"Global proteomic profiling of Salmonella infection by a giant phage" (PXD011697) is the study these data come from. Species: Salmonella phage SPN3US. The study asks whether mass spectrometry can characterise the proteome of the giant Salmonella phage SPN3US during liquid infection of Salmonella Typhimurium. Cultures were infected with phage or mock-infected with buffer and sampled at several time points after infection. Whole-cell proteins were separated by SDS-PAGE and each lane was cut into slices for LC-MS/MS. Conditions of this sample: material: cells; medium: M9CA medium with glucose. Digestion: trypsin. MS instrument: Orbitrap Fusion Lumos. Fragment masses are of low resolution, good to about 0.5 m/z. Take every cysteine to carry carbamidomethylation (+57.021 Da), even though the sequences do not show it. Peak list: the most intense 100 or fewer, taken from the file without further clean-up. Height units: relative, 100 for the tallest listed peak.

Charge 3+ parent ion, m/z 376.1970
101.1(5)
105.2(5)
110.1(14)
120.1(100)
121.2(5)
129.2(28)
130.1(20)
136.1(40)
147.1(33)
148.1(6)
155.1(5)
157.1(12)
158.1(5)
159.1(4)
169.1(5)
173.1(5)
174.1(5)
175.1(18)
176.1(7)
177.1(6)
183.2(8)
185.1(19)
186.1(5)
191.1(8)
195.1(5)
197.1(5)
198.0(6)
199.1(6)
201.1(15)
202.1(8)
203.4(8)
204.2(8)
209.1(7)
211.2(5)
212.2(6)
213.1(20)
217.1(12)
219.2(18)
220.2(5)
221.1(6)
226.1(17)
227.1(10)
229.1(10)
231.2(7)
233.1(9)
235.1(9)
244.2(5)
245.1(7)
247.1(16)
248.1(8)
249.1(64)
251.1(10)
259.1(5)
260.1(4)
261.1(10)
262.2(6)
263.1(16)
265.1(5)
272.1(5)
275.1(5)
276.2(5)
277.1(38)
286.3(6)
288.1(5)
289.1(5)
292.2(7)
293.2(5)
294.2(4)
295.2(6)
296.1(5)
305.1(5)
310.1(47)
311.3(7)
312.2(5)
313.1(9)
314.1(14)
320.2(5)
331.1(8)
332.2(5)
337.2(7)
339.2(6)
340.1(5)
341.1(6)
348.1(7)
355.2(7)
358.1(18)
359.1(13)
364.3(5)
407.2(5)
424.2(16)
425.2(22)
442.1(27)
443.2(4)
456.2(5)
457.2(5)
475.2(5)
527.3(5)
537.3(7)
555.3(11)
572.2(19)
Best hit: KPESIFDYK, high, 99%
Precursor error: -1.3 ppm
Bond coverage: 7 of 8
Source protein: thymidylate synthase (SPN3US_0229, G5DEX2)
Protein positions: 309-317
Protein's organism: Salmonella phage
Precursor neutral mass: 1125.569 Da
Fragment annotation: imm(F) = 120.1 | y2 = 310.1 | imm(Y) = 136.1 | y1 = 147.1 | b4 = 442.1 | y3 = 425.2 | y4 = 572.2 | b2 = 226.1 | b4-H2O = 424.2 | b5 = 555.3 | b3 = 355.2 | b4 M+1 = 443.2